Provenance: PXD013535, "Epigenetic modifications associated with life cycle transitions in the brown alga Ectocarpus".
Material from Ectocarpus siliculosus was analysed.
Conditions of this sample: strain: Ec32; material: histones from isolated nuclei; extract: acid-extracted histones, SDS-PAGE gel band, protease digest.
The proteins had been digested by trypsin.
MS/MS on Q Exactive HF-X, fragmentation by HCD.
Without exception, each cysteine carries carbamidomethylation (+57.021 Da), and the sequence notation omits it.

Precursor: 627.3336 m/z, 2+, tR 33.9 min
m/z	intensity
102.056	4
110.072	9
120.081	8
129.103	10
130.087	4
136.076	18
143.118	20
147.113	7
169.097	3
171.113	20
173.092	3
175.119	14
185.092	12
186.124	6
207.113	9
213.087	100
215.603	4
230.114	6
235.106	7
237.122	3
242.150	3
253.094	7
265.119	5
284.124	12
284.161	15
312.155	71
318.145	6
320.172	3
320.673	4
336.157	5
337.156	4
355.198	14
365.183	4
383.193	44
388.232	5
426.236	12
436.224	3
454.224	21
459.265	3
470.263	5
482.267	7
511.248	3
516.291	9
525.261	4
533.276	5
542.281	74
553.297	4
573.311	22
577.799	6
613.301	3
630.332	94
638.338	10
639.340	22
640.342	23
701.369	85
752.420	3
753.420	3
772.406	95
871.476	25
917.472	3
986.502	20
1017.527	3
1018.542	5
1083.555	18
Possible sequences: {"VAPDVAAGGGAGGVR": "99%"}
Modified residues: none; Share of listed intensity explained: 74%; Backbone bonds with an ion: 12 of 14; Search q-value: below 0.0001; Protein: Novel Sm-like protein with long N-and C-terminal domains (LSm14-2, D7FK17); Location: 108-122; Taxon: Ectocarpus siliculosus; Measured neutral mass: 1252.653 Da; Order not fixed by the main ion series: G12-V14
Identified fragments:
m/z 143.12: a(2)
m/z 169.10: internal AP
m/z 171.11: b(2)
m/z 175.12: y(1)
m/z 185.09: internal PD-CO
m/z 213.09: internal PD
m/z 242.15: internal VAA
m/z 284.12: internal APD
m/z 312.16: internal PDV
m/z 355.20: a(4)
m/z 365.18: b(4)-H2O
m/z 383.19: b(4)
m/z 388.23: y(4)
m/z 459.27: y(5)
m/z 511.25: internal PDVAAG
m/z 516.29: y(6)
m/z 533.28: y(13)-H2O^2
m/z 542.28: y(13)^2
m/z 553.30: b(6)
m/z 573.31: y(7)
m/z 577.80: y(14)^2
m/z 613.30: y(8)-NH3
m/z 630.33: y(8)
m/z 701.37: y(9)
m/z 772.41: y(10)
m/z 871.48: y(11)
m/z 986.50: y(12)
m/z 1083.56: y(13)